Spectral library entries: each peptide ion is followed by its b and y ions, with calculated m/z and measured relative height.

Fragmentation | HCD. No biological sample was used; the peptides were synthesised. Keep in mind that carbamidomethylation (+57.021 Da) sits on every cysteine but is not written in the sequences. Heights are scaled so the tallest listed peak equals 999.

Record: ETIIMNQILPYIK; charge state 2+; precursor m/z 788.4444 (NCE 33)
-----
147.113,168 "y1";
231.098,173 "b2";
260.197,206 "y2";
344.182,203 "b3";
423.260,56 "y3";
457.266,71 "b4";
520.313,999 "y4";
588.306,11 "b5";
633.397,234 "y5";
702.349,17 "b6";
746.481,81 "y6";
830.408,38 "b7";
874.540,44 "y7";
988.583,223 "y8";
1119.623,313 "y9";
1232.707,161 "y10";
1345.791,29 "y11"
-----

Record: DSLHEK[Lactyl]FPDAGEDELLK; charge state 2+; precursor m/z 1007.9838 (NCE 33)
-----
147.113,224 "y1";
203.066,32 "b2";
260.197,245 "y2";
373.281,132 "y3";
453.209,599 "b4";
502.324,186 "y4";
582.252,621 "b5";
617.350,106 "y5";
757.326,38 "b13++";
782.368,903 "b6";
803.415,160 "y7";
821.847,44 "b14++";
850.412,342 "y14++";
874.452,436 "y8";
929.436,842 "b7";
989.479,47 "y9";
1086.531,999 "y10";
1141.516,159 "b9";
1212.553,128 "b10";
1233.600,452 "y11";
1269.575,80 "b11";
1398.617,53 "b12";
1433.716,308 "y12";
1513.644,60 "b13";
1562.758,215 "y13";
1642.687,125 "b14";
1755.771,92 "b15"
-----

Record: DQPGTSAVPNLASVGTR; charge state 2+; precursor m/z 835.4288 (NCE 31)
-----
175.119,90 "y1";
244.093,130 "b2";
276.167,7 "y2";
333.188,36 "y3";
341.146,14 "b3";
398.167,10 "b4";
409.230,20 "y8++";
457.756,26 "y9++";
499.215,40 "b5";
507.291,31 "y10++";
519.289,22 "y5";
586.247,6 "b6";
590.326,29 "y6";
657.284,12 "b7";
703.410,22 "y7";
713.886,201 "y15++";
756.352,19 "b8";
914.505,999 "y9";
1013.574,143 "y10";
1084.611,90 "y11";
1151.569,10 "b12";
1171.643,101 "y12";
1272.691,35 "y13";
1329.712,35 "y14";
1426.765,108 "y15";
1495.739,3 "b16"
-----

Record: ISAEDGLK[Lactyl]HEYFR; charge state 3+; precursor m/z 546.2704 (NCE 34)
-----
175.119,255 "y1";
201.123,270 "b2";
272.160,21 "b3";
322.187,121 "y2";
376.180,82 "y5++";
401.203,15 "b4";
476.238,202 "y6++";
485.251,298 "y3";
532.780,65 "y7++";
561.291,544 "y8++";
573.251,55 "b6";
614.293,405 "y4";
618.804,403 "y9++";
683.325,244 "y10++";
686.336,16 "b7";
718.844,482 "y11++";
751.352,999 "y5";
762.360,815 "y12++";
951.468,658 "y6";
1023.511,14 "b9";
1064.552,95 "y7";
1121.574,298 "y8";
1236.601,303 "y9";
1365.643,92 "y10"
-----

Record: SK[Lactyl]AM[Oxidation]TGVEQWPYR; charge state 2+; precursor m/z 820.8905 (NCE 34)
-----
175.119,406 "y1";
288.155,780 "b2";
338.182,67 "y2";
359.193,758 "b3";
435.235,999 "y3";
506.228,95 "b4";
621.314,365 "y4";
749.373,339 "y5";
878.416,650 "y6";
977.484,153 "y7";
1034.505,899 "y8";
1135.553,869 "y9";
1282.589,350 "y10";
1353.626,536 "y11"
-----